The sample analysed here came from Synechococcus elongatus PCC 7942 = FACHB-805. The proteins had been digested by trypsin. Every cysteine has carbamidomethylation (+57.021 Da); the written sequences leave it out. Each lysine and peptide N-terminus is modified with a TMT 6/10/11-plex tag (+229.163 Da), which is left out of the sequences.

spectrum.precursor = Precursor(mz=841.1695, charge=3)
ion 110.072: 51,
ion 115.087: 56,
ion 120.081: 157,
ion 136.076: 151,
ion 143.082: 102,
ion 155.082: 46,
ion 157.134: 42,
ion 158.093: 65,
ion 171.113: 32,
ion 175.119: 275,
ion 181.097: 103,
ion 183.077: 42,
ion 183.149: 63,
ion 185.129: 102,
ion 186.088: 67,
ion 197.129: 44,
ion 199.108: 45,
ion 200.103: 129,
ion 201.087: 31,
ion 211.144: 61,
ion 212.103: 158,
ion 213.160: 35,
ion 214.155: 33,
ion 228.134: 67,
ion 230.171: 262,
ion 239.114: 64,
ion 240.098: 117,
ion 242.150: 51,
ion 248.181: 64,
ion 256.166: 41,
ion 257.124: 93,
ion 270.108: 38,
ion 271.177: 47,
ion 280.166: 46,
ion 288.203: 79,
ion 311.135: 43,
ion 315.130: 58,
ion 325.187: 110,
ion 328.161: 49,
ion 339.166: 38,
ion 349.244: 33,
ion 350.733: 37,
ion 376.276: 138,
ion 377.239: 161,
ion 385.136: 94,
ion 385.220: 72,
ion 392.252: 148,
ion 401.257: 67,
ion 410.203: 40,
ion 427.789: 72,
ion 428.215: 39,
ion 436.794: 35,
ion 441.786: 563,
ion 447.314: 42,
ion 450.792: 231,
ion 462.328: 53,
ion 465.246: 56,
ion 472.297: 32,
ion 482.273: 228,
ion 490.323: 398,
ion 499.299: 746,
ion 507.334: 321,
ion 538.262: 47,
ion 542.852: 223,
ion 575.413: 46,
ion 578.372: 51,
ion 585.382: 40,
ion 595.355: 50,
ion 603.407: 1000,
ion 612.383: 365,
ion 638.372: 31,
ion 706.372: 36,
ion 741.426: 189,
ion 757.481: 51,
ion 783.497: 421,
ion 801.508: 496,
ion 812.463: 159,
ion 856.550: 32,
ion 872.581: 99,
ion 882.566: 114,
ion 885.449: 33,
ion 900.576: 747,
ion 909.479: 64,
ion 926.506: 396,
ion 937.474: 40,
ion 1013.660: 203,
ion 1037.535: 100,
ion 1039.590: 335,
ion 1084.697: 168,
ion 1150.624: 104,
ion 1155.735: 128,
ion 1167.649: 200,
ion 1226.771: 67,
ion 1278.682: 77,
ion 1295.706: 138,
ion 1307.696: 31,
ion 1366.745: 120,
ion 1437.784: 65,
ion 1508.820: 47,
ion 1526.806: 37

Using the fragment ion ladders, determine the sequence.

At charge 3+, a precursor m/z of 841.1695 gives a neutral mass of 2520.487 Da.

y series read C-terminus first; origin at water plus a proton (19.018):
y1 175.119: +156.101 = R
y2 288.203: +113.084 = L/I
y4 499.299: +211.096 = a mass that would fit N + P
y5 612.383: +113.084 = L/I
y6 741.426: +129.043 = E
y7 812.463: +71.037 = A
y8 926.506: +114.043 = N
y9 1039.590: +113.084 = L/I
y10 1167.649: +128.059 = Q
y11 1295.706: +128.057 = Q
y12 1366.745: +71.039 = A
y13 1437.784: +71.039 = A
y14 1508.820: +71.036 = A
MH+ exceeds the last y ion by 1012.67, corresponding to a stretch that the mass alone does not identify

With a proton (1.007) as the starting point, the b ladder from the N-terminus reads:
b1 377.239: +376.232 = F with the terminal +229.16
b2 490.323: +113.084 = L/I
b3 603.407: +113.084 = L/I
b5 801.508: +198.101 = a mass that would fit P + T
b6 900.576: +99.068 = V
b7 1013.660: +113.084 = L/I
b8 1084.697: +71.037 = A
b9 1155.735: +71.038 = A
b10 1226.771: +71.036 = A

Together the steps give FLL[198.101]VLAAAQQLNAEL[211.096]LR, with each open stretch written as its mass. L is written for L/I.

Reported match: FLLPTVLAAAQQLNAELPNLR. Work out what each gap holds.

- PT: calculated 198.100, observed 198.101
- PN: calculated 211.096, observed 211.096
The peptide's calculated mass is 2520.463 Da.

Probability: 90%
Ion assignments:
115.087 → internal AA-CO
120.081 → immonium F
143.082 → internal AA
157.134 → internal LA-CO
158.093 → y1-NH3
171.113 → internal PT-CO
175.119 → y1
181.097 → internal PT-H2O
183.077 → internal AE-H2O
183.149 → internal LP-CO
185.129 → internal LA
186.088 → internal NA
199.108 → internal PT
200.103 → internal AQ
201.087 → internal AE
211.144 → internal LP
212.103 → internal PN
213.160 → internal VL
214.155 → internal QL-CO
228.134 → internal LN
230.171 → tag ion
242.150 → internal QL
256.166 → internal LAA
257.124 → internal QQ
271.177 → y2-NH3
288.203 → y2
315.130 → internal NAE
325.187 → internal LPN
328.161 → internal AQQ
349.244 → a1
377.239 → b1
385.220 → y3-NH3
428.215 → internal LNAE
462.328 → a2
482.273 → y4-NH3
490.323 → b2
499.299 → y4
575.413 → a3
595.355 → y5-NH3
603.407 → b3
612.383 → y5
741.426 → y6
783.497 → b5-H2O
801.508 → b5
812.463 → y7
872.581 → a6
882.566 → b6-H2O
900.576 → b6
909.479 → y8-NH3
926.506 → y8
1013.660 → b7
1039.590 → y9
1084.697 → b8
1150.624 → y10-NH3
1155.735 → b9
1167.649 → y10
1226.771 → b10
1278.682 → y11-NH3
1295.706 → y11
1366.745 → y12
1437.784 → y13
1508.820 → y14